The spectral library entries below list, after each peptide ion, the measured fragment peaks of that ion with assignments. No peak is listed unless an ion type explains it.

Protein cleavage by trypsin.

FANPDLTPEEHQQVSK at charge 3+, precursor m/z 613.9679
> (102.056 6) imm(E)
> (120.081 73) imm(F)
> (191.118 24) a2+
> (215.139 24) internal LT
> (219.114 23) b2+
> (229.117 5) internal DL
> (234.143 9) y2+
> (326.171 11) internal PDL
> (427.220 8) internal PDLT
> (572.302 2) y5-NH3+
> (589.337 5) y5+
> (621.266 4) internal PEEHQ
> (726.389 2) y6+
> (855.433 7) y7+
> (966.459 2) y8-H2O+
> (984.472 6) y8+
> (1063.517 4) y9-H2O+
> (1081.528 100) y9+
> (1164.558 4) y10-H2O+
> (1182.576 13) y10+
> (1277.641 2) y11-H2O+
> (1295.662 9) y11+
> (1410.692 7) y12+
> (1489.720 5) y13-H2O+
> (1507.741 36) y13+
Certainty: 99%